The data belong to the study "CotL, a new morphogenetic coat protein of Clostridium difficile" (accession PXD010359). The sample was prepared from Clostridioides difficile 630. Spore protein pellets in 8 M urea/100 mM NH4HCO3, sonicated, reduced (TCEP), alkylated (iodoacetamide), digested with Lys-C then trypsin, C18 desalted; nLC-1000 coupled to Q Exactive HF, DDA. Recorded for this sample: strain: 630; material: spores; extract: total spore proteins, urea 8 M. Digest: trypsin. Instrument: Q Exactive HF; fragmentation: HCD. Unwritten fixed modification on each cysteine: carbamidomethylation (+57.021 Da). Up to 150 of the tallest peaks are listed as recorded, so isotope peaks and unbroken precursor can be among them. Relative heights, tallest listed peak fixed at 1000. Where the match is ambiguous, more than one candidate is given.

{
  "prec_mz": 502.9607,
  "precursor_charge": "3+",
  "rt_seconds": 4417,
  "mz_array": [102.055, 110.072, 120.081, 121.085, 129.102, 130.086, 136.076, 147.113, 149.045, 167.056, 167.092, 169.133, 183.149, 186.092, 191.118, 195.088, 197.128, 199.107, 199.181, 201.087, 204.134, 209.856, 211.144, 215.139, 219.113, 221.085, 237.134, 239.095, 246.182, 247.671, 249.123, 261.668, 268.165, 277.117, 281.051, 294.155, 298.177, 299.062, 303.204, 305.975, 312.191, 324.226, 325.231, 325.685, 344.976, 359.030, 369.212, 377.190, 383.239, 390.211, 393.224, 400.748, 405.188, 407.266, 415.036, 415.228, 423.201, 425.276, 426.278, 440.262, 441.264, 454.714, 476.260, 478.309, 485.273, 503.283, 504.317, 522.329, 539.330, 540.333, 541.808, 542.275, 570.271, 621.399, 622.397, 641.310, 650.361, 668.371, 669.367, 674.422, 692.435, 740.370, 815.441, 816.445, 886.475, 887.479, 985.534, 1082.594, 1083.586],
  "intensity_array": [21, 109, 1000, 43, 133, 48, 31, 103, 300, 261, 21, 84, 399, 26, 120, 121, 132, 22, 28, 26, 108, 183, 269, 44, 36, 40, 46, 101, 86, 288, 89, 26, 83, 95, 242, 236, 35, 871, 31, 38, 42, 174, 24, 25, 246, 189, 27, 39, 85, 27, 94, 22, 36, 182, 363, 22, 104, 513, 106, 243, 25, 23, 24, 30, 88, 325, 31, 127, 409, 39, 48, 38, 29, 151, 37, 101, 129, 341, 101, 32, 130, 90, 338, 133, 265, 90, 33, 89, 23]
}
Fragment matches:
147.113,y_1
246.182,y_2
383.239,y_3
440.262,y_4
539.330,y_5
668.371,y_6
815.441,y_7
886.475,y_8
985.534,y_9
1082.594,y_10
541.808,y_10^2
211.144,b_2
324.226,b_3
425.276,b_4
522.329,b_5
621.399,b_6
692.435,b_7
129.102,y_1-H2O
130.086,y_1-NH3
650.361,y_6-H2O
325.685,y_6-H2O^2
407.266,b_4-H2O
674.422,b_7-H2O
183.149,a_2
167.092,int. GH-CO
169.133,int. PV-CO
191.118,int. AF-CO
195.088,int. GH
197.128,int. PV
199.107,int. TP
215.139,int. IT
219.113,int. AF
237.134,int. HV
249.123,int. FE-CO
268.165,int. PVA
277.117,int. FE
294.155,int. VGH
298.177,int. TPV
312.191,int. ITP
369.212,int. TPVA
393.224,int. VGHV
423.201,int. EVGH
102.055,immonium E
110.072,immonium H
120.081,immonium F
121.085,immonium F+i
325.231,b_3+i
426.278,b_4+i
441.264,y_4+i
540.333,y_5+i
622.397,b_6+i
816.445,y_7+i
887.479,y_8+i
Proposed peptide: PIITPVAFEVGHVK, very strong, 99%
PTMs: none
Formula: C72H115N17O18
Monoisotopic mass: 1505.8606 Da
Error: -0.2 ppm
Intensity explained: 62%
Backbone bonds with an ion: 12 of 13
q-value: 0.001
Organism: Clostridioides difficile
Precursor neutral mass: 1505.860 Da
Residues whose order the peaks leave open: P1-I2